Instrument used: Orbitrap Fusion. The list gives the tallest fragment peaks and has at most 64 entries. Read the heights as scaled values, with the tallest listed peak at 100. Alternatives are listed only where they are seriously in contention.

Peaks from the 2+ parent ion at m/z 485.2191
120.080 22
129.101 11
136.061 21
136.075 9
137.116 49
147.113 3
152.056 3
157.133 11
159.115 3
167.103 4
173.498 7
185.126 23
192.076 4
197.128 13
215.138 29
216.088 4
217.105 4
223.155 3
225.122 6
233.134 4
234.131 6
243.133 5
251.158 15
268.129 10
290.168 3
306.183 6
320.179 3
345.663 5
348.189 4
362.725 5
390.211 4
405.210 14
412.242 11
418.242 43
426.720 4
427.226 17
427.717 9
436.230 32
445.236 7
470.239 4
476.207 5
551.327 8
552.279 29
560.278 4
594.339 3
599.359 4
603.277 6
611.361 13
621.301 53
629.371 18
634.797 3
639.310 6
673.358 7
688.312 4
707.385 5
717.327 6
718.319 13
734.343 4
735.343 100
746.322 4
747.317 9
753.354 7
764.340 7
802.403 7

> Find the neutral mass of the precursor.
Neutral mass: 968.424 Da; formula: (m/z − 1.00728) × 2.

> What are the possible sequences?
* K(+8.01)NS(+79.97)FGYR(+10.01) [0.99]

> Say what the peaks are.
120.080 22 Imm-F
129.101 11 none
136.061 21 none
136.075 9 Imm-Y
137.116 49 none
147.113 3 none
152.056 3 none
157.133 11 none
159.115 3 none
167.103 4 none
173.498 7 none
185.126 23 y1
192.076 4 none
197.128 13 none
215.138 29 none
216.088 4 none
217.105 4 none
223.155 3 none
225.122 6 none
233.134 4 none
234.131 6 b2-NH3
243.133 5 none
251.158 15 b2
268.129 10 y4-NH3++
290.168 3 none
306.183 6 none
320.179 3 b3-H3PO4
345.663 5 none
348.189 4 y2
362.725 5 none
390.211 4 none
405.210 14 y3
412.242 11 none
418.242 43 none
426.720 4 none
427.226 17 none
427.717 9 none
436.230 32 prec-H3PO4++
445.236 7 none
470.239 4 none
476.207 5 prec-H2O++
551.327 8 none
552.279 29 y4
560.278 4 none
594.339 3 none
599.359 4 none
603.277 6 none
611.361 13 none
621.301 53 y5-H3PO4
629.371 18 none
634.797 3 none
639.310 6 none
673.358 7 none
688.312 4 none
707.385 5 none
717.327 6 none
718.319 13 none
734.343 4 none
735.343 100 y6-H3PO4
746.322 4 none
747.317 9 none
753.354 7 none
764.340 7 none
802.403 7 none

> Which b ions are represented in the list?
b2.